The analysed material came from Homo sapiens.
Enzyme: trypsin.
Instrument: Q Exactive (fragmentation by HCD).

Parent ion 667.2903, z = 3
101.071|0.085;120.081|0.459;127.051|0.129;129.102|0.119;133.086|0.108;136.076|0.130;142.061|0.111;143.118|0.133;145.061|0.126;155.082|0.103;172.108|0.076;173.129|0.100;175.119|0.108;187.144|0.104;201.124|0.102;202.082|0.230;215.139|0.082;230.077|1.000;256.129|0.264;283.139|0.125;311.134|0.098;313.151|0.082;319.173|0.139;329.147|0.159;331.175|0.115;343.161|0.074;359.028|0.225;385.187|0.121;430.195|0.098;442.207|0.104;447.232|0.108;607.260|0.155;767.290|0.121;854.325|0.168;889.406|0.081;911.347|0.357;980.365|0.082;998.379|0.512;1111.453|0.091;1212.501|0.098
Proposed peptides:
#1 (+57.02)-DGVTGPGFTLSGSC(+57.02)C(+57.02)QGSR [medium, 70%]
Peak identities:
  230.077 b2
  998.379 y9
  120.081 imm F
  911.347 y8
  256.129 internal TGP
  202.082 a2
  854.325 y7
  329.147 b3
  607.260 y5
  319.173 y3
  145.061 a1
  767.290 y6
  447.232 y4
  175.119 y1
  187.144 internal TL-CO
  155.082 internal GP
  201.124 internal VT
  173.129 internal VT-CO
  311.134 b3-H2O
  430.195 b4
  1212.501 y11
  1111.453 y10
  101.071 imm Q
  215.139 internal TL
  313.151 internal TGPG
  980.365 y9-H2O
  889.406 b9